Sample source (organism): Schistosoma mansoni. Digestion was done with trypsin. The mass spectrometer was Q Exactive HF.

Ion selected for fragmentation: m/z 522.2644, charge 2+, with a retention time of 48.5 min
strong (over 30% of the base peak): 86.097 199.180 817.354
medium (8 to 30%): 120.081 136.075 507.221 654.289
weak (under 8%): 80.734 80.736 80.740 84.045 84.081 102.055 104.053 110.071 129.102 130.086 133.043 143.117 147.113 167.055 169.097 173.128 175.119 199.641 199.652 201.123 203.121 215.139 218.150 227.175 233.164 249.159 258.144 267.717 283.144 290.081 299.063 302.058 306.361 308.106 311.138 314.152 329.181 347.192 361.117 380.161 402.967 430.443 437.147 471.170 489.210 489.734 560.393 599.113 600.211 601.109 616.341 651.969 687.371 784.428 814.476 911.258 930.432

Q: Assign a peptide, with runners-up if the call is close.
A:
  LLYFC[Carbamidomethyl]EAK	confident, 99%

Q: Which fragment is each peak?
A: 86.097 -> imm. L/I, 199.180 -> a2, 817.354 -> y6, 654.289 -> y5, 136.075 -> imm. Y, 507.221 -> y4, 120.081 -> imm. F, 84.081 -> imm. K-17, 129.102 -> y1-18, 290.081 -> internal C[Carbamidomethyl]E, 361.117 -> internal C[Carbamidomethyl]EA, 227.175 -> b2, 147.113 -> y1, 133.043 -> imm. C(cam), 218.150 -> y2, 283.144 -> internal YF-28, 471.170 -> internal YFC[Carbamidomethyl], 311.138 -> internal YF, 84.045 -> imm. E-18, 930.432 -> y7, 329.181 -> y3-18, 201.123 -> y2-17, 130.086 -> y1-17, 600.211 -> internal YFC[Carbamidomethyl]E, 308.106 -> internal FC[Carbamidomethyl], 437.147 -> internal FC[Carbamidomethyl]E, 102.055 -> imm. E, 489.210 -> y4-18, 347.192 -> y3

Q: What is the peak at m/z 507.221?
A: Ion y4 is the peak at m/z 507.221: the last 4 residues (CEAK), charge 1+.

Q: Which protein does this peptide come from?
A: 40S ribosomal protein S7 (G4VDK2), residues 49 to 56.

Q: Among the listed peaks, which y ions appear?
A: y1, y2, y3, y4, y5, y6 and y7.